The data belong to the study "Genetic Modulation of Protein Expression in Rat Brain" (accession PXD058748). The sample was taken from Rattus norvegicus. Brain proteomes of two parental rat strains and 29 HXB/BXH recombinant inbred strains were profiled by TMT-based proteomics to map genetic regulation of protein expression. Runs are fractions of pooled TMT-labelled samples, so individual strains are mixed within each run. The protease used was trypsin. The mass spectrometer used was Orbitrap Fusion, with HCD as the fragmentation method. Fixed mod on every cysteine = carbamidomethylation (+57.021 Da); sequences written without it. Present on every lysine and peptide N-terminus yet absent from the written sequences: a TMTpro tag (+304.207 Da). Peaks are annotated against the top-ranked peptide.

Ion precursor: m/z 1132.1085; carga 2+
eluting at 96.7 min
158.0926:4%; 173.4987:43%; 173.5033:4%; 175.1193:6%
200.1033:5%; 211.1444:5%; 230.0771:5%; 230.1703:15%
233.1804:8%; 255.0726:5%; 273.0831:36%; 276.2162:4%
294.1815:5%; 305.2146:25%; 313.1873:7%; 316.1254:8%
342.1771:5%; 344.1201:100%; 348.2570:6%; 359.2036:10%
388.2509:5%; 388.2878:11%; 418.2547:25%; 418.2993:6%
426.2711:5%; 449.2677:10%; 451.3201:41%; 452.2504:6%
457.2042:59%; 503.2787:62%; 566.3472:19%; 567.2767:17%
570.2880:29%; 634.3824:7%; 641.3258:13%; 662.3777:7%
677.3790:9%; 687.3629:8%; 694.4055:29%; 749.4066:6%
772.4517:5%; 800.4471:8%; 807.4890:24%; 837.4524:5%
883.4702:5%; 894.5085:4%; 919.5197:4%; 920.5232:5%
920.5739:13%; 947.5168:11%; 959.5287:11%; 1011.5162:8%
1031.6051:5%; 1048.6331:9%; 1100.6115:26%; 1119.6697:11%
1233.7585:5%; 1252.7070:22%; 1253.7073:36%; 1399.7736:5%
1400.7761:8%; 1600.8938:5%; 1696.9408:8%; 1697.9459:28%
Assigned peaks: {"503.2787": "b2-CH4SO", "305.2146": "cleaved tag", "1252.7070": "y12", "567.2767": "b2", "947.5168": "b6-CH4SO", "959.5287": "y9", "359.2036": "y3", "687.3629": "b4-CH4SO", "1400.7761": "y13 M+1", "1011.5162": "b6", "800.4471": "y15^2", "1696.9408": "y16", "452.2504": "b1", "175.1193": "y1", "1399.7736": "y13", "342.1771": "y3-NH3", "158.0926": "y1-NH3"}
Suggested sequence: M[+15.9949]DPSLFPPVPLFSGVPSR (0.90)
Chemical formula: C99[13C]7H164N22[15N]2O28S; Theoretical neutral mass: 2262.2043 Da; Intensity explained: 23%; Bonds covered: 8 of 17; From protein: Mannosyl-oligosaccharide glucosidase (Mogs, O88941); Organism: Rattus norvegicus; Stretches of unproven order: S4-L5, P7-V9, P10-V15, P16-S17